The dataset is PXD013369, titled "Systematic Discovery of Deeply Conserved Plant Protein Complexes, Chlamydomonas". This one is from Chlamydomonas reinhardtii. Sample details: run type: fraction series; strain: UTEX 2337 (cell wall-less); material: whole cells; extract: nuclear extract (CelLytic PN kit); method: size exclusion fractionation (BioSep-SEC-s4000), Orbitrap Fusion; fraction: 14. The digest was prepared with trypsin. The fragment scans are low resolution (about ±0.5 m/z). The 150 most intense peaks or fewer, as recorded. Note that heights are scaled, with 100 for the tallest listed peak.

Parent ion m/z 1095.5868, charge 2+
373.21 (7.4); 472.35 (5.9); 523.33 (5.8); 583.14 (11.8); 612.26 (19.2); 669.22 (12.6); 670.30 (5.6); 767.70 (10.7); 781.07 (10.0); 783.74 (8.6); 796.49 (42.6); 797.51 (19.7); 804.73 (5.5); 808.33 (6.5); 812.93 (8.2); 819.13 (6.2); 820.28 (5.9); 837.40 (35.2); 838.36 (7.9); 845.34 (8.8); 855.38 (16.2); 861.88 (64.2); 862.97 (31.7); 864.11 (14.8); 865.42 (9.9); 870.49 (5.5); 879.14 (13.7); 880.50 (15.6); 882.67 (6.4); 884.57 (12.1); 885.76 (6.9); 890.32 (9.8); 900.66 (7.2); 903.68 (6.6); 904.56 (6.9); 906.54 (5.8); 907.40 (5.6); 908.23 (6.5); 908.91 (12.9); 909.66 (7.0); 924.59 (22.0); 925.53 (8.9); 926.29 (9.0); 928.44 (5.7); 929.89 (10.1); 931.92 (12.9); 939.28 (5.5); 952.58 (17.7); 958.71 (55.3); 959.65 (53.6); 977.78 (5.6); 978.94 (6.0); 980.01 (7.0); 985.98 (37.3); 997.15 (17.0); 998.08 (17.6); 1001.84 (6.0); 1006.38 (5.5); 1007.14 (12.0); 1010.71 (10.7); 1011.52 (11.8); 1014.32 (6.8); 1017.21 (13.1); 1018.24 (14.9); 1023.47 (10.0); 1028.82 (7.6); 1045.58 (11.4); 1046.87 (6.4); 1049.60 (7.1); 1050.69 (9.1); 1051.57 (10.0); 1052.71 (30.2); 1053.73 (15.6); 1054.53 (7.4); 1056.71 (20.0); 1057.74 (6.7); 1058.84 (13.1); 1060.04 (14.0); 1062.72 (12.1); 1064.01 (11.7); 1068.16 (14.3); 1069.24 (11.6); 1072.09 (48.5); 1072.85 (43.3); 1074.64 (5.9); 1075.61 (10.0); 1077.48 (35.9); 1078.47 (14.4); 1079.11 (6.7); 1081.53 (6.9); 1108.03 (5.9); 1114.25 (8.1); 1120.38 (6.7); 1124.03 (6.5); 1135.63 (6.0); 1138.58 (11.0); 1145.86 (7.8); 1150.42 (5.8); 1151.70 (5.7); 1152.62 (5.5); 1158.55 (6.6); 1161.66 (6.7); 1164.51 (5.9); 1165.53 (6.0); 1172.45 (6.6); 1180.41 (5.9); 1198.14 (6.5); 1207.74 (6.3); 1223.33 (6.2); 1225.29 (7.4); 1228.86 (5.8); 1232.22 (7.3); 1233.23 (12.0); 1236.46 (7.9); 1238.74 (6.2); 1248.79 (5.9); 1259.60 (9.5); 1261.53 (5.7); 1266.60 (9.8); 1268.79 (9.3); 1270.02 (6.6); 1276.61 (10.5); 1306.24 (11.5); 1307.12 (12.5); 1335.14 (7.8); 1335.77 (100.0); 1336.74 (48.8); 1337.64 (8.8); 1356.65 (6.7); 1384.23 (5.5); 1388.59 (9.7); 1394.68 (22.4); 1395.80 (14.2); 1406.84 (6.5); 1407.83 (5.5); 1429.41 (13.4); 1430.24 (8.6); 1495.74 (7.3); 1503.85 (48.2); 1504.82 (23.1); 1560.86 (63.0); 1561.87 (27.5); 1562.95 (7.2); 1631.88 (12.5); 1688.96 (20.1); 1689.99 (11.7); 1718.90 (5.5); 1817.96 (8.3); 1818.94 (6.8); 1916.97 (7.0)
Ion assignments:
* 373.21 = y3
* 472.35 = y4
* 612.26 = b9-H2O
* 669.22 = b10-H2O
* 781.07 = y15^2
* 796.49 = y7
* 797.51 = y7 M+1
* 837.40 = b12-H2O
* 838.36 = b12-H2O M+1
* 855.38 = b12
* 880.50 = y18^2
* 906.54 = y8-H2O
* 924.59 = y8
* 925.53 = y8 M+1
* 952.58 = b13
* 1011.52 = a14
* 1052.71 = y9
* 1053.73 = y9 M+1
* 1138.58 = b15
* 1151.70 = y10
* 1238.74 = y11
* 1266.60 = b16
* 1335.77 = y12
* 1336.74 = y12 M+1
* 1394.68 = b17
* 1395.80 = b17 M+1
* 1406.84 = y13
* 1407.83 = y13 M+1
* 1503.85 = y14
* 1504.82 = y14 M+1
* 1560.86 = y15
* 1561.87 = y15 M+1
* 1631.88 = y16
* 1688.96 = y17
* 1689.99 = y17 M+1
* 1718.90 = b20
* 1817.96 = b21
* 1818.94 = b21 M+1
* 1916.97 = b22
Top hit: GSGATGAGAGPAPSVQQPNLVVVR (0.99)
Modifications: none | Calculated monoisotopic mass: 2189.1553 Da | Precursor error: +1.7 ppm | Share of listed intensity explained: 38% | From protein: Uncharacterized protein (CHLRE_13g573450v5, A0A2K3CZU5) | Protein positions: 54-77 | Order not shown by the fragments: G1-G6, P18-L20, V23-R24